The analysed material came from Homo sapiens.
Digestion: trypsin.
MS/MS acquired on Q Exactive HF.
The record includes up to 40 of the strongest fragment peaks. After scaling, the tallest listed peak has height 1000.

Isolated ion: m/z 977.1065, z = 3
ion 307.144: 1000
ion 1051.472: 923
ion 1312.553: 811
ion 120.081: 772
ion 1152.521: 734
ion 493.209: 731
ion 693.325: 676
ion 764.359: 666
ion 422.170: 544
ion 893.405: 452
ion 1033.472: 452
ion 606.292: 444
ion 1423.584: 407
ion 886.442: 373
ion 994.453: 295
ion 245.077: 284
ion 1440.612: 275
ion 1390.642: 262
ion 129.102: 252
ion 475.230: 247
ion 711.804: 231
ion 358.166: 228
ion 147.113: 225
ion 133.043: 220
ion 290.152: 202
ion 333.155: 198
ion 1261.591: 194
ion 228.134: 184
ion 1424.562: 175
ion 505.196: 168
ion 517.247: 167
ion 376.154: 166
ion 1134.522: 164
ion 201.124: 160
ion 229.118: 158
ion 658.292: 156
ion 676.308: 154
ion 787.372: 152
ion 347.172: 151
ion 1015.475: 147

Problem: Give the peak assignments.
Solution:
imm. F	120.081
y1-18	129.102
imm. C(cam)	133.043
y1	147.113
internal SL	201.124
internal VQ	228.134
internal LD	229.118
internal DE	245.077
b3	290.152
y2	307.144
internal FGQ	333.155
b4	347.172
internal M[Oxidation]LD	376.154
y3	422.170
b5	475.230
y4	493.209
internal M[Oxidation]LDE	505.196
y5	606.292
b8-18	658.292
b8	676.308
y6	693.325
y13-18^2	711.804
y7	764.359
b10	886.442
y8	893.405
y9	994.453
b11-18	1015.475
b11	1033.472
y10	1051.472
y11-18	1134.522
y11	1152.521
b13	1261.591
y12	1312.553
b14	1390.642
y13-17	1423.584
y13	1440.612

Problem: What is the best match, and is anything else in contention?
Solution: AAFGQGSGPIM[Oxidation]LDEVQC[Carbamidomethyl]TGTEASLADC[Carbamidomethyl]K
Certainty: very high, 99%

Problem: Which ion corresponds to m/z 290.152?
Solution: You are looking at b3 at m/z 290.152, which corresponds to the first 3 residues (AAF), charge 1+.